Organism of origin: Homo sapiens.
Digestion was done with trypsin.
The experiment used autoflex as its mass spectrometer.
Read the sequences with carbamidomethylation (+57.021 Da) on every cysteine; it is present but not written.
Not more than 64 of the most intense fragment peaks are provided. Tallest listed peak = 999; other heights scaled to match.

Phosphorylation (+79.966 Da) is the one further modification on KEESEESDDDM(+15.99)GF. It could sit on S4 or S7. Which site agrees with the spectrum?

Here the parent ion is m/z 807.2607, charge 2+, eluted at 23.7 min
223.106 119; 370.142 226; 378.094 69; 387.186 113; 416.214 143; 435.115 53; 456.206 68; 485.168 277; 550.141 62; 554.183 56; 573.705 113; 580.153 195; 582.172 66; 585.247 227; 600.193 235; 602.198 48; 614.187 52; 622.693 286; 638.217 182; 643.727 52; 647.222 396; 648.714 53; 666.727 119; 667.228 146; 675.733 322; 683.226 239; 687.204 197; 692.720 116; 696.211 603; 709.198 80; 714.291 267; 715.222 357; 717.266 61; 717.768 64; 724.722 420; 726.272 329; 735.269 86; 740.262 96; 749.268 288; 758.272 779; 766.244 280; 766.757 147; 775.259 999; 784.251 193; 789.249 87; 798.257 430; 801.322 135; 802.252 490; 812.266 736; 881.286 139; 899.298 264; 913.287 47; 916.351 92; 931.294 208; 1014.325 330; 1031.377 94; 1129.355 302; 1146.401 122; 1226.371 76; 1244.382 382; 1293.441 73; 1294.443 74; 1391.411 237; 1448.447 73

The location is S4: KEES(+79.97)EESDDDM(+15.99)GF. There is a fit between b5 at 683.226, y7 at 802.252 and b6 at 812.266 and S4, and none between b5 at 683.226, y7 at 802.252 and b6 at 812.266 and S7.

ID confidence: high
Fragment annotation:
223.106: y2
370.142: y3
378.094: internal DDM(+15.99)
387.186: b3
435.115: internal DDM(+15.99)G
456.206: b4-H3PO4
485.168: y4
554.183: b4
573.705: b10-H3PO4(2+)
585.247: b5-H3PO4
600.193: y5
622.693: b10(2+)
647.222: b11-H3PO4(2+)
675.733: b12-H3PO4(2+)
683.226: b5
687.204: b11-H2O(2+)
696.211: b11(2+)
714.291: b6-H3PO4
715.222: y6
724.722: b12(2+)
758.272: precursor-H3PO4(2+)
775.259: precursor-CH4SO(2+)
798.257: precursor-H2O(2+)
801.322: b7-H3PO4
802.252: y7
812.266: b6
881.286: b7-H2O
899.298: b7
913.287: y8-H2O
916.351: b8-H3PO4
931.294: y8
1014.325: b8
1031.377: b9-H3PO4
1129.355: b9
1146.401: b10-H3PO4
1226.371: b10-H2O
1244.382: b10
1293.441: b11-H3PO4
1294.443: b11-H3PO4+i
1391.411: b11
1448.447: b12